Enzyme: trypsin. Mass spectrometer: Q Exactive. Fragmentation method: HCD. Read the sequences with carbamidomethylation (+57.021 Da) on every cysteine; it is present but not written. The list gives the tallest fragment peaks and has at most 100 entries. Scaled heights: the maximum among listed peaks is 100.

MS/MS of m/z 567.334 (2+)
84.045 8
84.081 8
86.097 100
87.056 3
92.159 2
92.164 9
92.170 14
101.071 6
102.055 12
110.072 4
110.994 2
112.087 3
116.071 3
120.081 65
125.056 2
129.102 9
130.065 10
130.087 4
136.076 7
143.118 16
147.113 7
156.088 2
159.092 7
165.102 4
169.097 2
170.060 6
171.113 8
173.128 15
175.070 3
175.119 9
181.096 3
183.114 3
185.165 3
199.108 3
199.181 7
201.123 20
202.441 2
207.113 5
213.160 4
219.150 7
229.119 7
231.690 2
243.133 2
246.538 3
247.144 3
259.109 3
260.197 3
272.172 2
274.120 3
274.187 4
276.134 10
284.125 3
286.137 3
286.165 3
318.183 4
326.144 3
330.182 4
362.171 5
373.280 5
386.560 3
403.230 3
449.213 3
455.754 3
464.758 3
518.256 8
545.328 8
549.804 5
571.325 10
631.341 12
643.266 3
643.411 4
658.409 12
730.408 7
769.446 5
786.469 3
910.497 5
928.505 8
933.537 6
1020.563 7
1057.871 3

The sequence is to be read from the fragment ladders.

The neutral mass of the precursor (m/z 567.334, 2+) is 1132.653 Da.

We read the y series from the C-terminus, starting from water plus a proton (19.018):
y1 147.113: +128.095 = K
y2 260.197: +113.084 = L/I
y3 373.280: +113.083 = L/I
y5 545.328: +172.048 = tentatively D + G, order unknown
y6 658.409: +113.081 = L/I
y7 786.469: +128.060 = Q
y8 933.537: +147.068 = F
y9 1020.563: +87.026 = S
MH+ minus the last y ion: 113.10 = L/I

So far the sequence reads LSFQL[172.048]LLK, with masses in place of the unread parts. L is written for L/I.

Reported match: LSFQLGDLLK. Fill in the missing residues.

Gap 172.048 -> GD (172.048)
The whole peptide comes to 1132.649 Da, against 1132.653 measured.

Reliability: 99%
What each peak is: 84.045 [imm(Q-NH3)] | 84.081 [imm(K-NH3)] | 86.097 [imm(L/I)] | 101.071 [imm(Q)] | 120.081 [imm(F)] | 129.102 [y(1)-H2O] | 130.087 [y(1)-NH3] | 143.118 [internal LG-CO] | 147.113 [y(1)] | 171.113 [internal LG] | 173.128 [a(2)] | 183.114 [b(2)-H2O] | 201.123 [b(2)] | 229.119 [internal DL] | 260.197 [y(2)] | 276.134 [internal FQ] | 286.137 [internal LGD] | 330.182 [b(3)-H2O] | 373.280 [y(3)] | 545.328 [y(5)] | 571.325 [b(5)-H2O] | 658.409 [y(6)] | 769.446 [y(7)-NH3] | 786.469 [y(7)] | 933.537 [y(8)] | 1020.563 [y(9)]